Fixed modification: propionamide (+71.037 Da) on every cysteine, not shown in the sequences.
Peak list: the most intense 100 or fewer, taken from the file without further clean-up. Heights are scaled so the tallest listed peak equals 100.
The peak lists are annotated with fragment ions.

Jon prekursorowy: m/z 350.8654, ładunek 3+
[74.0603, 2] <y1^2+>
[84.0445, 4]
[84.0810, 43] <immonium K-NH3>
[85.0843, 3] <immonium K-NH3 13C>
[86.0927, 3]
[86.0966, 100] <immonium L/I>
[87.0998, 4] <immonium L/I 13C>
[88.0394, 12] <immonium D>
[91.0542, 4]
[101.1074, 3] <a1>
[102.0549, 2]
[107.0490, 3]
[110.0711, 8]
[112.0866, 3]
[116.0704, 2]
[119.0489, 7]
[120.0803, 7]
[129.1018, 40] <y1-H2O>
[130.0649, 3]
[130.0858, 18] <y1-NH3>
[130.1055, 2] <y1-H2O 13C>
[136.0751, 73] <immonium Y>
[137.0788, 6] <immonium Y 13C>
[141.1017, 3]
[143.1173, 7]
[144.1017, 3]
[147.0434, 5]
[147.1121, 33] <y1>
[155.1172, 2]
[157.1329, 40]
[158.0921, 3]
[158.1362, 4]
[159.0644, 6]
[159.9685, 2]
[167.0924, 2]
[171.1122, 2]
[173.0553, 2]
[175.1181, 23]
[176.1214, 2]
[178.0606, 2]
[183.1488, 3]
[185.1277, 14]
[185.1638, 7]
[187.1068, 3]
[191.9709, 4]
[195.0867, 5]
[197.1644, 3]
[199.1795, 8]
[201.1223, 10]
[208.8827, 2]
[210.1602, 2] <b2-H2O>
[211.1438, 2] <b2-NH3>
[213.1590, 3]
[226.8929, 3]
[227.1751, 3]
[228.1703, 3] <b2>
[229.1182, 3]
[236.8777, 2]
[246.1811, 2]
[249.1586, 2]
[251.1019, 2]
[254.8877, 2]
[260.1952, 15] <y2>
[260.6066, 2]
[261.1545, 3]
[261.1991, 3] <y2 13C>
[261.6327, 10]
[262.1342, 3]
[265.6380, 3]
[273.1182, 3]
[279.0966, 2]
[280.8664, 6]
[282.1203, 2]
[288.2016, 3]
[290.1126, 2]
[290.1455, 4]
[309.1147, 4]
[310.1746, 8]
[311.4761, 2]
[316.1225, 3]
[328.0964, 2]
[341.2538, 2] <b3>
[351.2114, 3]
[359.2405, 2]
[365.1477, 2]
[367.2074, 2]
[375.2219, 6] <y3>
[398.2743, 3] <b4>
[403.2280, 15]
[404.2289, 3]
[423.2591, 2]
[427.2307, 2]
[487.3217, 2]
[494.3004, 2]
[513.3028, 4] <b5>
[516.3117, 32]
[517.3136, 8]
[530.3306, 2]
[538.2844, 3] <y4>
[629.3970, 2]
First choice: KVLGDYDIK - 99%
Modified residues: none | Theoretical neutral mass: 1049.5757 Da | Precursor mass error: -1.3 ppm | Bonds covered: 7 of 8 | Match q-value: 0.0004 | Species: Homo sapiens | Residues whose order the peaks leave open: K1-V2

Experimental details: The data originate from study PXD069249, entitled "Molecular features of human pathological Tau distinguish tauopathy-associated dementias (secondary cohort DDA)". Source species: Homo sapiens. Sample conditions: material: brain tissue, Brodmann area 39; extract: sarkosyl-insoluble fraction; clinical group: corticobasal degeneration. The protease used was trypsin. Instrument: Q Exactive HF, HCD.